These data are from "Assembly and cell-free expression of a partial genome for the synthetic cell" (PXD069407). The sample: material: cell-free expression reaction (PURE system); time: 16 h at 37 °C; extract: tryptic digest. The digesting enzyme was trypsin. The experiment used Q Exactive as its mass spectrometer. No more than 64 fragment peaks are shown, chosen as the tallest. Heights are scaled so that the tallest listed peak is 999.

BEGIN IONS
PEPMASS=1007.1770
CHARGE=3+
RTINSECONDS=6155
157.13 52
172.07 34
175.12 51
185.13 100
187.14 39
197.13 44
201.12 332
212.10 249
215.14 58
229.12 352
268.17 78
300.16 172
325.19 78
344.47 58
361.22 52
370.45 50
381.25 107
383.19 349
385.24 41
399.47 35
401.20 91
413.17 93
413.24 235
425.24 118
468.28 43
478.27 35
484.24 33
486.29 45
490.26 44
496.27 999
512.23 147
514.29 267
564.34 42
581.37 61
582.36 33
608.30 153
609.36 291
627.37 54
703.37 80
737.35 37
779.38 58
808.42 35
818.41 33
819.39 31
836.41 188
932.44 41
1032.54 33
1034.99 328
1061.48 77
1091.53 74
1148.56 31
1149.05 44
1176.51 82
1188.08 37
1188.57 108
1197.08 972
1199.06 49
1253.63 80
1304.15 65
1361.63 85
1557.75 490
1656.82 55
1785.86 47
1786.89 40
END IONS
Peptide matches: {"DIALTIPNLPADEVPVGKDENDNVEVSR": "very strong"}
Chemical formula: C129H211N35O48; Calculated monoisotopic mass: 3018.5146 Da; Precursor mass error: -1.8 ppm; Explained intensity: 82%; Protein match: Serine--tRNA ligase (serS, P0A8L3); Measured neutral mass: 3018.509 Da; Order taken from the database: D1-I2, P10-D12, P15-V16, G17-K18, N23-V24, V26-S27
Peak assignments:
496.27 → b5-H2O
1197.08 → y22²⁺
1557.75 → y14
229.12 → b2
201.12 → a2
1034.99 → y19²⁺
609.36 → b6-H2O
514.29 → b5
212.10 → internal PN
413.24 → b4
300.16 → b3
608.30 → internal PNLPAD
512.23 → internal PADEV
425.24 → internal EVPV
1188.57 → y22-NH3²⁺
185.13 → internal IA
413.17 → internal PADE
1361.63 → y12
1176.51 → y10
1253.63 → y23²⁺
703.37 → y6
325.19 → internal IPN
1061.48 → y9
1091.53 → y20²⁺
1304.15 → y24²⁺
215.14 → internal LT
779.38 → y14²⁺
1656.82 → y15
627.37 → b6
361.22 → y3
157.13 → internal IA-CO
175.12 → y1
1785.86 → y16
486.29 → a5
197.13 → internal VP
490.26 → y4
385.24 → a4
932.44 → y8
187.14 → internal LT-CO
1188.08 → y22-H2O²⁺
818.41 → y7
1148.56 → y21²⁺